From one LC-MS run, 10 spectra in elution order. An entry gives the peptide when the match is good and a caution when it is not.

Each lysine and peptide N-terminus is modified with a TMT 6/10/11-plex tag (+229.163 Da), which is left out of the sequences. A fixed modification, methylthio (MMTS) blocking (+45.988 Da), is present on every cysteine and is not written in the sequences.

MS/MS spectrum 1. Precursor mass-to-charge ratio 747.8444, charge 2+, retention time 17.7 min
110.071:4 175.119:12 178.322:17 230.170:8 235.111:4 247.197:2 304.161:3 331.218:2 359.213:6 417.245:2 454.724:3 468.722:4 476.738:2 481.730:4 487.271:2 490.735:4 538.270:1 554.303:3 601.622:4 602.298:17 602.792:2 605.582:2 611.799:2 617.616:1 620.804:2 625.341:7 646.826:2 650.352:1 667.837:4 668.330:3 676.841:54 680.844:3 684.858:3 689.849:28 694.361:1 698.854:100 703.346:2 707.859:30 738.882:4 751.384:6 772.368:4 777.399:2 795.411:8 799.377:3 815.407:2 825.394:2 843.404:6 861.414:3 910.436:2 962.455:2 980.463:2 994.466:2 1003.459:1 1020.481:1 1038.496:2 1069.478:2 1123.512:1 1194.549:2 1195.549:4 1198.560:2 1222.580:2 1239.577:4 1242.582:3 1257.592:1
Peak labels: precursor-H3PO4++ at 698.85; b3 at 602.30; y1 at 175.12; y7-H3PO4 at 795.41; tag ion at 230.17; y5 at 625.34; b1 at 359.21; b6-H3PO4 at 843.40; b7-H3PO4++ at 490.74; b5-H3PO4 at 772.37; imm H at 110.07; y4 at 554.30; y2 at 304.16; b2 at 487.27; a1 at 331.22; b9-H3PO4 at 1222.58; b4 at 703.35; y9-H3PO4 at 1038.50; b7-H3PO4 at 980.46; y3 at 417.25; y8-H3PO4 at 910.44; b9-H3PO4++ at 611.80; y6-H3PO4 at 694.36
Best match: EQDTS(ph)AHLER (98%)
Mass error: +1.9 ppm
Precursor neutral mass: 1493.674 Da

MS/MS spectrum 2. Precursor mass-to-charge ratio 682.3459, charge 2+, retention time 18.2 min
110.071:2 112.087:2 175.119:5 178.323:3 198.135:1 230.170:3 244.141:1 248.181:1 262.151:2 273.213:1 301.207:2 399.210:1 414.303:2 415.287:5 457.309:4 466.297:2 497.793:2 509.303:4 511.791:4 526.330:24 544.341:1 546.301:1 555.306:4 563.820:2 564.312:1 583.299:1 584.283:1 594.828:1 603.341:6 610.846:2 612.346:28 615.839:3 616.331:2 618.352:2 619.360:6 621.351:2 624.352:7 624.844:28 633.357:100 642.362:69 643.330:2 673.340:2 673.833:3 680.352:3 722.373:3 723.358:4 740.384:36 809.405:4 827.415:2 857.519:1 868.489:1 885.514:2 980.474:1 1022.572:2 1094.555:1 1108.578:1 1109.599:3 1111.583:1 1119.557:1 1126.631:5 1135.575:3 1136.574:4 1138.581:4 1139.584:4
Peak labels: precursor-H3PO4++ at 633.36; b3-H2O at 526.33; y1 at 175.12; y7-H3PO4 at 809.41; b2 at 457.31; b7++ at 511.79; y6-H3PO4 at 722.37; tag ion at 230.17; precursor-NH3++ at 673.83; b6 at 885.51; b7 at 1022.57; b1 at 301.21; imm H at 110.07; imm R-NH3 at 112.09; precursor-H2O++ at 673.34; a6 at 857.52; y2-H3PO4 at 244.14; b8-H3PO4++ at 546.30; a1 at 273.21; b6-NH3 at 868.49; b3 at 544.34
Best match: ARSPPFHS(ph)R (65%); ARS(ph)PPFHSR (30%)
The site of the modification is ambiguous.
Organism: Mus musculus
Precursor neutral mass: 1362.677 Da

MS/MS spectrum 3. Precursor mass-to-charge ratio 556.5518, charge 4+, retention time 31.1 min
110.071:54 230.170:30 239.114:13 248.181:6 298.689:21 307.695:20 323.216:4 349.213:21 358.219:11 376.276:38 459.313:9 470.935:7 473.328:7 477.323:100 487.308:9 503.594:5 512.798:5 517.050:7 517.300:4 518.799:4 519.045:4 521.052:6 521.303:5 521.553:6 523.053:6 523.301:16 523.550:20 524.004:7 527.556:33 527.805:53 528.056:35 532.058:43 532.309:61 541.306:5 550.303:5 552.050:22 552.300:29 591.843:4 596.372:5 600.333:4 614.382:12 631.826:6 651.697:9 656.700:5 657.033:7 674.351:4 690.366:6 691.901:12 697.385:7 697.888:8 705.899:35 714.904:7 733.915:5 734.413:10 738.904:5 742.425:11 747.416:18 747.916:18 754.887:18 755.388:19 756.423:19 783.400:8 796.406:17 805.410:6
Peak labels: y2 at 477.32; precursor-H3PO4++++ M+1 at 532.31; imm H at 110.07; precursor-H3PO4++++ at 532.06; y1 at 376.28; b10-H3PO4++ at 705.90; tag ion at 230.17; precursor-NH3++++ at 552.30; precursor-H2O++++ at 552.05; b4-H3PO4++ at 349.21; y3-H2O++ at 298.69; y3++ at 307.70; b10++ M+1 at 755.39; b11-H3PO4++ at 756.42; b10++ at 754.89; b11-H2O++ at 796.41; internal TH at 239.11; y3 at 614.38; y4++ at 358.22; y2-H2O at 459.31; y10++ at 714.90; b8-H2O++ at 631.83; b11++ at 805.41; b9++ at 690.37; b10+++ at 503.59; y3-H2O at 596.37; b8-H3PO4++ at 591.84
Best match: LRES(ph)ERVTVETHTK (99%)
Mass error: -2.0 ppm
Organism: Mus musculus
Precursor neutral mass: 2222.178 Da

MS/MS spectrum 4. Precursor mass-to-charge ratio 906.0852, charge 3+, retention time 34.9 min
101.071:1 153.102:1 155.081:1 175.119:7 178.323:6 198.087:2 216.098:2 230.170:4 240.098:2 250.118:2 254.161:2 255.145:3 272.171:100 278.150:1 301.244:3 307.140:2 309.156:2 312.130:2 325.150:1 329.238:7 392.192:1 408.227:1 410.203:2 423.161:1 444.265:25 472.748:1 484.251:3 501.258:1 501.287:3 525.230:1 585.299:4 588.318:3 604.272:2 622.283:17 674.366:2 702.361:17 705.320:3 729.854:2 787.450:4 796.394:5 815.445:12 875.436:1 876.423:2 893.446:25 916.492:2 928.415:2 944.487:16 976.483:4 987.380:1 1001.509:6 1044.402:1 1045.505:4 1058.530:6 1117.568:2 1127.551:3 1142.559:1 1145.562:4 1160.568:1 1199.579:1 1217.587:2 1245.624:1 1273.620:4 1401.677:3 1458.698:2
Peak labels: y2 at 272.17; b2 at 444.27; y8 at 893.45; internal PPNTPD at 622.28; b5 at 702.36; b7 at 944.49; b6 at 815.45; b1 at 329.24; y1 at 175.12; b8 at 1001.51; b9 at 1058.53; y7 at 796.39; tag ion at 230.17; b10 at 1145.56; a6 at 787.45; y9-H3PO4 at 976.48; y5 at 585.30; b11 at 1273.62; y2-NH3 at 255.15; y4 at 484.25; b12 at 1401.68; b4 at 588.32; a1 at 301.24; b3 at 501.29; b10-H2O at 1127.55; a7 at 916.49; a10 at 1117.57; internal PPNT at 410.20; internal SQ at 216.10; b13 at 1458.70; y8-NH3 at 876.42; internal PPN at 309.16; internal SQ-H2O at 198.09; y2-H2O at 254.16; y12-H3PO4 at 1217.59; a5 at 674.37; imm Q at 101.07; y8-H2O at 875.44; y11-H3PO4 at 1160.57; a11 at 1245.62; internal PNTPD at 525.23; internal GP at 155.08
Best match: VDGSNLEGGSQQGPST(ph)PPNTPDPR (90%); VDGSNLEGGSQQGPS(ph)TPPNTPDPR (10%)
The site of the modification is ambiguous.
Mass error: -0.1 ppm
Organism: Mus musculus
Precursor neutral mass: 2715.234 Da

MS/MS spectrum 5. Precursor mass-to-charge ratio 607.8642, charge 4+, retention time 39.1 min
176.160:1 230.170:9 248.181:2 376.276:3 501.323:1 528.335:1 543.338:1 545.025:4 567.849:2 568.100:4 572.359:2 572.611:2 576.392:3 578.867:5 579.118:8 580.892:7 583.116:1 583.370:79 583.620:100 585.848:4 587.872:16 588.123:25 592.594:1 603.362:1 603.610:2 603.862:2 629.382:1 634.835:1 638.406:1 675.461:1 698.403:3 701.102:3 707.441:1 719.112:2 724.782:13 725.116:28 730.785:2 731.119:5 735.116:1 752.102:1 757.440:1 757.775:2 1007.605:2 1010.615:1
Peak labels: precursor-H3PO4++++ M+1 at 583.62; precursor-H3PO4++++ at 583.37; tag ion at 230.17; y7++ at 580.89; y9+++ at 545.03; b7-H3PO4++ at 585.85; y1 at 376.28; b5-H3PO4 at 698.40; y3 at 576.39; precursor-NH3++++ M+1 at 603.86; precursor-NH3++++ at 603.61; y8++ at 638.41; b3 at 501.32; b6-H3PO4++ at 528.34; b7++ at 634.84; precursor-H2O++++ at 603.36; b4 at 629.38; y4 at 675.46
Best match: GTIQS(ph)KDAGKVTVK (99%)
Mass error: +0.1 ppm
Organism: Mus musculus
Precursor neutral mass: 2427.428 Da

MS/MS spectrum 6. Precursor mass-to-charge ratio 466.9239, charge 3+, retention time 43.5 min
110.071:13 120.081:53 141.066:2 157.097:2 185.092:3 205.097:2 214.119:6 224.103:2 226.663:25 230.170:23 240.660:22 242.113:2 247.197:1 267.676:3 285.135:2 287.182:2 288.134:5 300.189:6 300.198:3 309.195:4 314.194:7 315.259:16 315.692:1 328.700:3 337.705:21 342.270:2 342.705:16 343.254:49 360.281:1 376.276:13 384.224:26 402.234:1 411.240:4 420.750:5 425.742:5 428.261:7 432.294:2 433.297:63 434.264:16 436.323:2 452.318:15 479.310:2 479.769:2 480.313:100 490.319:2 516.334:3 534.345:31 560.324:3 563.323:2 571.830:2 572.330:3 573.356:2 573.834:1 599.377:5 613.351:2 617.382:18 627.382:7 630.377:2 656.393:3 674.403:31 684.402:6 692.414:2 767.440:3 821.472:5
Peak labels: b2 at 480.31; y2 at 433.30; imm F at 120.08; b1 at 343.25; y5-H3PO4 at 674.40; y3 at 534.35; b5-H3PO4++ at 384.22; tag ion at 230.17; b2++ at 240.66; y5-H3PO4++ at 337.71; y4-H3PO4 at 617.38; b4++ at 342.71; a1 at 315.26; precursor-H3PO4+++ at 434.26; a2 at 452.32; imm H at 110.07; y1 at 376.28; b3 at 627.38; b3++ at 314.19; b4 at 684.40; y6-H3PO4 at 821.47; y6-H3PO4++ at 411.24; y4-H3PO4++ at 309.20; y3-H2O at 516.33; y3++ at 267.68; b5-H3PO4 at 767.44; internal HF at 285.14; y7-H3PO4++ at 479.77; internal FG at 205.10
Best match: IHFGT(ph)TGK (99%)
Mass error: +1.8 ppm
Precursor neutral mass: 1397.750 Da

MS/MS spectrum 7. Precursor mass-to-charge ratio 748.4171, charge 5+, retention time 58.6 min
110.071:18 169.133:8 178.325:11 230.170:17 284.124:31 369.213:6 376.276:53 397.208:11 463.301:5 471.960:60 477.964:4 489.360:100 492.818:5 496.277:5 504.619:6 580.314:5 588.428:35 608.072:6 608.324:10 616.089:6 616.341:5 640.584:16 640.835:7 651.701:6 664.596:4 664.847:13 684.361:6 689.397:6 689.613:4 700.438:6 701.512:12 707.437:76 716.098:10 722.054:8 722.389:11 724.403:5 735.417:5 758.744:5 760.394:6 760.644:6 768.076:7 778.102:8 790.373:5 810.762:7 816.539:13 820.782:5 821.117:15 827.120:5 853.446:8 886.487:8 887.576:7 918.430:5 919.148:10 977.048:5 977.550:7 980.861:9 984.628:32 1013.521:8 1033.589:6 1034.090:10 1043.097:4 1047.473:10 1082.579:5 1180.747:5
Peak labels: y2 at 489.36; b7-H3PO4++ at 707.44; y1 at 376.28; y3 at 588.43; y7 at 984.63; internal PAD at 284.12; imm H at 110.07; tag ion at 230.17; y5 at 816.54; y4 at 701.51; internal PADL at 397.21; b13+++ M+1 at 722.39; b13-H3PO4++ M+1 at 1034.09; b16+++ at 853.45; b13+++ at 722.05; b12-H3PO4++ M+1 at 977.55; y6 at 887.58; b7+++ at 504.62; b13-H3PO4++ at 1033.59; b12+++ at 684.36; y9 at 1180.75; b13++ at 1082.58; b12-H3PO4++ at 977.05; y7++ at 492.82; internal PADLV at 496.28
Best match: AEKGEKT(ph)PPDTELHQEPVPADLVLK (90%)
Mass error: +0.7 ppm
Organism: Mus musculus
Precursor neutral mass: 3737.049 Da

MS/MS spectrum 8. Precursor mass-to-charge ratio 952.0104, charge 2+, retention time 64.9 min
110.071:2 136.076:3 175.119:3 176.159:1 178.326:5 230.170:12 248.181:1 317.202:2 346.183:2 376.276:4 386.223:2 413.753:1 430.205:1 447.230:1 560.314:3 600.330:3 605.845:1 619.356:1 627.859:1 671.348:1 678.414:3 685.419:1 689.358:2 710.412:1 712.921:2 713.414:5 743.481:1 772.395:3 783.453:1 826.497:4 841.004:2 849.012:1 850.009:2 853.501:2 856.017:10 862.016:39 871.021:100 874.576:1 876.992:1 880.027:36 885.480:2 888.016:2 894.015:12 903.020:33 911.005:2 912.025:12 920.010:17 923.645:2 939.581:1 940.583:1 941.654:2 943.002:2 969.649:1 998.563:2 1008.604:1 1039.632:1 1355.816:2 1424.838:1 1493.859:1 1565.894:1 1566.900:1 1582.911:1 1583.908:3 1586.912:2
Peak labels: precursor-H3PO4++ at 903.02; precursor-CH4SO++ at 920.01; tag ion at 230.17; y6 at 560.31; y11-CH4SO++ at 678.41; y1 at 175.12; y8-CH4SO at 772.40; y10-CH4SO at 998.56; b2-H3PO4 at 386.22; y9-CH4SO at 885.48; y7 at 689.36; y4 at 346.18; y11-CH4SO at 1355.82; b1 at 317.20; precursor-H2O++ at 943.00; b3-H3PO4 at 743.48; y5 at 447.23; y5-NH3 at 430.21; b5-H3PO4 at 969.65; y11++ at 710.41; y7-H2O at 671.35
Best match: SS(ph)KLIM(ox)ELTGGGR (95%)
Mass error: +0.6 ppm
Organism: Mus musculus
Precursor neutral mass: 1902.006 Da

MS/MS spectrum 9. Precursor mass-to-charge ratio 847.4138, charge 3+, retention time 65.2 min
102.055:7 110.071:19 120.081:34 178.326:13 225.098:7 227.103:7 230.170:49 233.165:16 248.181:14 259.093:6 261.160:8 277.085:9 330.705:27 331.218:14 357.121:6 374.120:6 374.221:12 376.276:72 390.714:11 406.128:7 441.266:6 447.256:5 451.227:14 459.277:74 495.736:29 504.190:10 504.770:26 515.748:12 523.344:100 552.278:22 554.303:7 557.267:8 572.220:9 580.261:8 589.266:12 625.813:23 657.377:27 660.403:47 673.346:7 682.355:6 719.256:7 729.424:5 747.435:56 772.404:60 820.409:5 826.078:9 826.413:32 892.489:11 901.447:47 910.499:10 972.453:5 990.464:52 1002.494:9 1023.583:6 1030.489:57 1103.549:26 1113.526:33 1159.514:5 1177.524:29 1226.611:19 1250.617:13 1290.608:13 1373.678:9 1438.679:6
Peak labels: y2 at 523.34; b2 at 459.28; y1 at 376.28; b5 at 772.40; b7 at 1030.49; y4 at 747.44; y5 at 990.46; tag ion at 230.17; y3 at 660.40; b6 at 901.45; imm F at 120.08; b8-CH4SO at 1113.53; y5++ at 495.74; b8 at 1177.52; b4 at 657.38; y3++ at 330.71; y6 at 1103.55; y7++ at 625.81; y6++ at 552.28; imm H at 110.07; b9-CH4SO at 1226.61; internal LF-CO at 233.17; b1 at 331.22; b9 at 1290.61; y7 at 1250.62; y4++ at 374.22; internal FIY(ph) at 504.19; internal EM(ox) at 277.09; b10-CH4SO at 1373.68; a7 at 1002.49; internal PTDEE at 572.22; precursor-CH4SO+++ at 826.08; internal LF at 261.16; internal EEM(ox) at 406.13; imm E at 102.06; internal SH at 225.10; y8-H2O++ at 673.35; internal PTDEEM(ox) at 719.26; b2-H2O at 441.27; internal DEE at 374.12; internal EE at 259.09; y8++ at 682.36; internal IY(ph) at 357.12; y4-H2O at 729.42; b8-H2O at 1159.51; y5-H2O at 972.45
Best match: TQPTDEEM(ox)LFIY(ph)SHFK (99%)
Mass error: +3.3 ppm
Organism: Mus musculus
Precursor neutral mass: 2539.220 Da

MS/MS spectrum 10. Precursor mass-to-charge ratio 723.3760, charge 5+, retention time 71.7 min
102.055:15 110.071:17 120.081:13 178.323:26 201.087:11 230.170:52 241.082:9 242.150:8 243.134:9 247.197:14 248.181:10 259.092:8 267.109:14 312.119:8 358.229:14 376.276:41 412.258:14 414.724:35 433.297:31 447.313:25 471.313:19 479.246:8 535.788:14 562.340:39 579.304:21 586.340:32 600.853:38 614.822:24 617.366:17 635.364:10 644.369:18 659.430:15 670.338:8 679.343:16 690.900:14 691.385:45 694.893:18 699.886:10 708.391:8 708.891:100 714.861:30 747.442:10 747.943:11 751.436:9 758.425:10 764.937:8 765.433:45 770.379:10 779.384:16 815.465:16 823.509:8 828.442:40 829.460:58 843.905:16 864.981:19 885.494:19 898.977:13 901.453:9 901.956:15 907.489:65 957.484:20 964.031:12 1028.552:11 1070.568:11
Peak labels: tag ion at 230.17; y4 at 691.39; y1 at 376.28; y5 at 828.44; y3 at 562.34; y5++ at 414.72; y2 at 433.30; y11++ at 714.86; y9++ at 614.82; y8++ at 579.30; y6 at 957.48; b2 at 471.31; imm H at 110.07; y10++ at 679.34; y13++ at 843.91; y12++ at 779.38; imm E at 102.06; y7++ at 535.79; b1 at 358.23; internal EH at 267.11; y7 at 1070.57; internal EA at 201.09; y12-H2O++ at 770.38; internal IE at 243.13; internal EE-H2O at 241.08; y6++ at 479.25; y10-H2O++ at 670.34; internal EE at 259.09; internal LQ at 242.15
Best match: QIEQEKSELQAALEEAEASLEHEEGK (90%)
Mass error: -9.4 ppm
Organism: Mus musculus
Precursor neutral mass: 3611.844 Da

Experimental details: Species sampled: Mus musculus. The sample: strain: C57BL/6J; material: quadriceps muscle; extract: TiO2 phosphopeptide enrichment (acetyl-lysine flow-through); sex: male; mixed groups: young, aged, aged + Corylin, pooled reference. Enzyme: trypsin. Note that the instrument was Orbitrap Fusion Lumos.